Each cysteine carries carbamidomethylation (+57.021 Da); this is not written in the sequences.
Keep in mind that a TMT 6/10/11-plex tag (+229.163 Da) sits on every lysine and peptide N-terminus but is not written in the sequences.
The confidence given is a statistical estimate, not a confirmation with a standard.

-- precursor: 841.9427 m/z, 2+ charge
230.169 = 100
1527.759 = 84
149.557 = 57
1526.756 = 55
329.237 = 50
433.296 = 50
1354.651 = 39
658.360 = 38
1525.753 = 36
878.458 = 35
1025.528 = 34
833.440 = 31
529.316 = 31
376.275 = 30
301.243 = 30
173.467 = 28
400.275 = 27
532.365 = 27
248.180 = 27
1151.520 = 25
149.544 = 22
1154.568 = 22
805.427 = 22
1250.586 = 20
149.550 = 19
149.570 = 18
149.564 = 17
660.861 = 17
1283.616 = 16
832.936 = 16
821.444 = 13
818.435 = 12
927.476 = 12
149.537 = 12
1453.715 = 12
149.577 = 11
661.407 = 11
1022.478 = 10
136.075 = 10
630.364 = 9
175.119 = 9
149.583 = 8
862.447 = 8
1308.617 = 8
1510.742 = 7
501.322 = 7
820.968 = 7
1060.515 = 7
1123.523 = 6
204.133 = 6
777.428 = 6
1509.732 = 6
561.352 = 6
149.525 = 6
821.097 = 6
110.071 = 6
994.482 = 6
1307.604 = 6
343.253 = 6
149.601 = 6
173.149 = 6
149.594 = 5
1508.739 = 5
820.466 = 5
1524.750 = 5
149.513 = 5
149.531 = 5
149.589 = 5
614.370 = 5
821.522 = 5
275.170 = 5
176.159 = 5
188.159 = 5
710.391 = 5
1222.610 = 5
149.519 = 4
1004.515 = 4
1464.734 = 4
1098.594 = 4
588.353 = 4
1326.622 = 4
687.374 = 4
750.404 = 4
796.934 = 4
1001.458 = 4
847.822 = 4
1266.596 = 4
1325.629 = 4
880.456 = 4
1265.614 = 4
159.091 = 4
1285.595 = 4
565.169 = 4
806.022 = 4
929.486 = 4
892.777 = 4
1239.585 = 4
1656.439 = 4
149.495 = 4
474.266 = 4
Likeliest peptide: VAEEFGCEVGK [0.99]
Modified residues: only the fixed ones | Chemical formula: C68[13C]8H121N15[15N]2O23S | Theoretical neutral mass: 1681.8751 Da | Cleavages seen: 10 of 10 | Protein match: RNA helicase (CTHT_0002590, G0RZD6) | Location: 87-97 | Species: Chaetomium thermophilum | Neutral mass: 1681.871 Da
Ion assignments: 230.169 is tag ion, 301.243 is a1, 329.237 is b1, 376.275 is y1, 400.275 is b2, 433.296 is y2, 501.322 is a3, 529.316 is b3, 532.365 is y3, 630.364 is a4, 658.360 is b4, 661.407 is y4, 777.428 is a5, 805.427 is b5, 821.444 is y5, 832.936 is precursor-H2O++, 833.440 is precursor-H2O++ isotope, 862.447 is b6, 878.458 is y6, 994.482 is a7, 1022.478 is b7, 1025.528 is y7, 1123.523 is a8, 1151.520 is b8, 1154.568 is y8, 1250.586 is b9, 1283.616 is y9, 1307.604 is b10, 1308.617 is b10 isotope, 1354.651 is y10

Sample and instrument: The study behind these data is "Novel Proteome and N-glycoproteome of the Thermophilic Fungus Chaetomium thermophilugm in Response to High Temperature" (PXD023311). The sample is from Thermochaetoides thermophila. Sample conditions: strain: CGMCC 3.17990; material: mycelium; medium: CCM medium; time: 3 days growth; temperature: 30, 50 and 55 °C mixed in one TMT set; fraction: 7. The digest was prepared with trypsin. Fragmentation: HCD; instrument: Q Exactive Plus.